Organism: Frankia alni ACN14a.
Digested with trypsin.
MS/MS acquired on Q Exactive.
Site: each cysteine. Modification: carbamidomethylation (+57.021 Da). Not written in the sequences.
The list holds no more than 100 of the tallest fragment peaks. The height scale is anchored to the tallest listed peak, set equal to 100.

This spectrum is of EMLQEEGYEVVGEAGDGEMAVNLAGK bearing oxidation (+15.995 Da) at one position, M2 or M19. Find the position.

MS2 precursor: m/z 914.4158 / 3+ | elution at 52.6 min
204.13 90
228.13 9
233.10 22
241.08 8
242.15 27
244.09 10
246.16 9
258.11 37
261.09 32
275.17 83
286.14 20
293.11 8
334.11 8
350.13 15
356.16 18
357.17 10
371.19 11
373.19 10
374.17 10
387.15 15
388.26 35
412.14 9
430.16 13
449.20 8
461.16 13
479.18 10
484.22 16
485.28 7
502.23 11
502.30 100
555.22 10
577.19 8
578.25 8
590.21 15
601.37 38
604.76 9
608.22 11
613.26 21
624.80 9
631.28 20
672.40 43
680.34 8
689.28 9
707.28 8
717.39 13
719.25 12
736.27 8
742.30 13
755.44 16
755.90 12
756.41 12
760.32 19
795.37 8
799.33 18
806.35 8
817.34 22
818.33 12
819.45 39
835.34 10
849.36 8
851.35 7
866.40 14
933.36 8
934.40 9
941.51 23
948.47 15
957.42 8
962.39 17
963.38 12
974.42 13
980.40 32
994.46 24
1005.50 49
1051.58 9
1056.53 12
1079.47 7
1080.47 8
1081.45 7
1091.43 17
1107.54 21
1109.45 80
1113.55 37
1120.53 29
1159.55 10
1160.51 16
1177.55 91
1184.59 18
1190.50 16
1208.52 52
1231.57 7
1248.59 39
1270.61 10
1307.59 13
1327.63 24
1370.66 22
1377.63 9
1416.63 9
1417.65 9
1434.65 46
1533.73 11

The modified site is M19, giving EMLQEEGYEVVGEAGDGEM[Oxidation]AVNLAGK. b9 at 1109.45, y12 at 1177.55 and b10 at 1208.52 can be matched with the modification on M19, but not with it on M2.

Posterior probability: 99%
Peak annotations: y2 (204.13); int. NL (228.13); a2 (233.10); int. LQ (242.15); int. AGD (244.09); int. QE (258.11); b2 (261.09); y3 (275.17); int. VGE (286.14); int. YE (293.11); int. GEM[Oxidation] (334.11); int. EGY (350.13); b3-H2O (356.16); int. LQE (371.19); int. MLQ (373.19); b3 (374.17); int. QEE (387.15); y4 (388.26); int. GYEV (449.20); int. EEGY (479.18); b4-H2O (484.22); b4 (502.23); y5 (502.30); y6 (601.37); b5-H2O (613.26); y13++ (624.80); b5 (631.28); y7 (672.40); b6-H2O (742.30); y8-CH4SO (755.44); b6 (760.32); b7-H2O (799.33); b7 (817.34); y8 (819.45); y10-CH4SO (941.51); b8-H2O (962.39); b8-NH3 (963.38); b8 (980.40); y10 (1005.50); y11-CH4SO (1056.53); a9 (1081.45); b9-H2O (1091.43); b9 (1109.45); y12-CH4SO (1113.55); y11 (1120.53); y12-H2O (1159.55); y12 (1177.55); y13-CH4SO (1184.59); b10-H2O (1190.50); b10 (1208.52); y13-NH3 (1231.57); y13 (1248.59); b11 (1307.59); y15-CH4SO (1370.66); y14 (1377.63); y15-H2O (1416.63); y15-H2O isotope (1417.65); y15 (1434.65); y16 (1533.73)